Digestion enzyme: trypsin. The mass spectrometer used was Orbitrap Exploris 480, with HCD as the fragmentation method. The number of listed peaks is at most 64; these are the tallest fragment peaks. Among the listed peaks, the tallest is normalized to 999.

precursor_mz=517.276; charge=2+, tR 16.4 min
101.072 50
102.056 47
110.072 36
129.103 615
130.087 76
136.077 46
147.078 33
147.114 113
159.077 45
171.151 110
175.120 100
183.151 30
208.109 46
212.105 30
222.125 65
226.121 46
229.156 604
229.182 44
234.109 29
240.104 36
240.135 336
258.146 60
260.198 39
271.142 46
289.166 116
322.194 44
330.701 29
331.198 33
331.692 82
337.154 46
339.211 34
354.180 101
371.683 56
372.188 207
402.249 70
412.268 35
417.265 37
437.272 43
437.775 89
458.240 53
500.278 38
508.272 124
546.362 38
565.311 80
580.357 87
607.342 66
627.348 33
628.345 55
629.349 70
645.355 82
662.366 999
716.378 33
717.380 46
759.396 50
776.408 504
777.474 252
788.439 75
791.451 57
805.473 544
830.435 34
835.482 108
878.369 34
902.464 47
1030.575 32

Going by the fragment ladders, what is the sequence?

Precursor record: m/z 517.276 | charge 2+ | neutral mass 1032.537 Da.

y series, C-terminal end first, starting from the mass of water plus a proton (19.018):
y1 175.120: +156.102 = R
y ion 289.166: +114.046 = possibly N, or G + G
y ion 402.249: +113.083 = L/I
y ion 565.311: +163.062 = Y
y ion 662.366: +97.055 = P
y ion 776.408: +114.042 = N
The gap from the last y ion to the whole peptide (MH+) is 257.14, which corresponds to perhaps E + K, or R + T (order unknown)

Reading from the N-terminal end, the b series starts at a proton (1.007):
b2 258.146: +257.139 = perhaps E + K, or R + T (order unknown)
b3 372.188: +114.042 = N

These singly charged ions give only part of the sequence: [257.139 Da]NPYL[114.046 Da]R. L is written for L/I.

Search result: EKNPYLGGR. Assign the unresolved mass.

257.139 = EK (calculated 257.138)
114.046 = GG (calculated 114.043)
Whole peptide: calculated 1032.535 Da, measured 1032.537.

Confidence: 0.99
Peak labels: a1 102.056; imm Y 136.077; y1 175.120; b4-H2O^2+ 226.121; b2-H2O 240.135; b2 258.146; y3 289.166; y6^2+ 331.692; b3-H2O 354.180; b3 372.188; y4 402.249; p-H2O^2+ 508.272; y5 565.311; y6 662.366; y7 776.408